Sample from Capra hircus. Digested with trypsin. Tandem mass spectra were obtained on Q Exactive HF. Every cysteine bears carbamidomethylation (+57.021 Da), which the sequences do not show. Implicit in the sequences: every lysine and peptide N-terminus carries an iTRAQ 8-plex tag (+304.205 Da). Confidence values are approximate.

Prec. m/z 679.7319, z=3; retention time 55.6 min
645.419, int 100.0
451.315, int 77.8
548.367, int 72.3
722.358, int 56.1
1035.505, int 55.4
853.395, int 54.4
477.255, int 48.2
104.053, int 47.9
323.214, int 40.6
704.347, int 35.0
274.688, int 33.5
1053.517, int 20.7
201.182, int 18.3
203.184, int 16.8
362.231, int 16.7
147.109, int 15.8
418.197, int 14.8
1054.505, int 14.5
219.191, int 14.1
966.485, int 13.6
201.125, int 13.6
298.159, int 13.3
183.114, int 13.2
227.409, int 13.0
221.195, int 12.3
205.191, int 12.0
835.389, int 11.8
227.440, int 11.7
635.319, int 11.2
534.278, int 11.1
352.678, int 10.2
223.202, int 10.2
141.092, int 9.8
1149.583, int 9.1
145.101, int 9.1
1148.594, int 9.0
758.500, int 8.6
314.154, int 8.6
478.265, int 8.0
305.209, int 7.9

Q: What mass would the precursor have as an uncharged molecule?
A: Applying (m/z − 1.00728) × 3 yields 2036.174 Da.

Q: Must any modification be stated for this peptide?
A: Yes. Modification(s): deamidation on N2.

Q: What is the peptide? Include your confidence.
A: GN[Deamidated]GTSMISLIIPPK (confidence 99%)

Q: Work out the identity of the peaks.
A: 645.419 [y3], 451.315 [y1], 548.367 [y2], 722.358 [b5], 1035.505 [b8-H2O], 853.395 [b6], 477.255 [b2], 104.053 [Imm-M], 323.214 [y3++], 704.347 [b5-H2O], 274.688 [y2++], 1053.517 [b8], 362.231 [b1], 966.485 [b7], 835.389 [b6-H2O], 635.319 [b4], 534.278 [b3], 1149.583 [b9-NH3], 1148.594 [b9-H2O], 758.500 [y4], 305.209 [intact tag]

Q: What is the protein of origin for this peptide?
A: Eukaryotic peptide chain release factor subunit 1 (ETF1, A0A452E0V0), residues 29 to 42.

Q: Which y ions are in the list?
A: y1, y2, y3 and y4.

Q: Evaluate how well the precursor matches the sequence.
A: m/z (calc) = 679.7340; error = -3.1 ppm.